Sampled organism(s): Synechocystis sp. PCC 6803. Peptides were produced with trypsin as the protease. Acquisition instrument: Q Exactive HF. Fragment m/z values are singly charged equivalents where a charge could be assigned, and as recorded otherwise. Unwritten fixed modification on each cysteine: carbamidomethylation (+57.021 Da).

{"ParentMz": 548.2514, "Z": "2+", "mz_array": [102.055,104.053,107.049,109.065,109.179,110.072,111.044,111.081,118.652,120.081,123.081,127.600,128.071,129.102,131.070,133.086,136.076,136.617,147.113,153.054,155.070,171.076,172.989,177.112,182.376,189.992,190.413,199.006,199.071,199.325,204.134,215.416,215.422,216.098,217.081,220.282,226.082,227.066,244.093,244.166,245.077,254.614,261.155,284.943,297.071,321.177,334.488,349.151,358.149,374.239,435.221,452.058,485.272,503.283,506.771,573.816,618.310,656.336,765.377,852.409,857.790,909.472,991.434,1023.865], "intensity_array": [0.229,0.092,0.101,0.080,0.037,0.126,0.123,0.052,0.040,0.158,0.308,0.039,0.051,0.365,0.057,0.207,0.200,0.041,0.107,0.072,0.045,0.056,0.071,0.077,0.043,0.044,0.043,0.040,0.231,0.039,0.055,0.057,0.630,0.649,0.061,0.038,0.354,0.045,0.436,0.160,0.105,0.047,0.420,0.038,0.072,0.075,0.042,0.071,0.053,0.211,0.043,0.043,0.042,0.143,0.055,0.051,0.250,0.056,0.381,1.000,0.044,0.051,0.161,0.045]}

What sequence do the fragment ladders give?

Precursor record: m/z 548.2514 | charge 2+ | neutral mass 1094.488 Da.

Series: y; read from: C-terminus; start: water plus a proton (19.018):
y1 147.113: +128.095 = K
y2 204.134: +57.021 = G
y3 261.155: +57.021 = G
y4 374.239: +113.084 = L/I
y5 503.283: +129.044 = E
y6 618.310: +115.027 = D
y7 765.377: +147.067 = F
y8 852.409: +87.032 = S
Delta mass, final y ion to intact peptide (MH+): 243.09 = a gap (could be D + Q, or E + N, or G + W, in either order)

The steps fix {243.09}SFDELGGK, where a mass stands for residues that they leave open. L is written for L/I.

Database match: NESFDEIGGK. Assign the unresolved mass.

Gap 243.09 -> NE (243.086)
Peptide mass: 1094.488 Da (calculated).

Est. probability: 0.99
What each peak is:
| m/z | ion |
|---|---|
| 147.113 | y1 |
| 204.134 | y2 |
| 261.155 | y3 |
| 374.239 | y4 |
| 503.283 | y5 |
| 618.310 | y6 |
| 765.377 | y7 |
| 852.409 | y8 |
| 244.093 | b2 |
| 129.102 | y1-H2O |
| 485.272 | y5-H2O |
| 226.082 | b2-H2O |
| 227.066 | b2-NH3 |
| 216.098 | a2 |
| 199.071 | internal ES-H2O |
| 217.081 | internal ES |
| 245.077 | internal DE |
| 102.055 | imm(E) |
| 120.081 | imm(F) |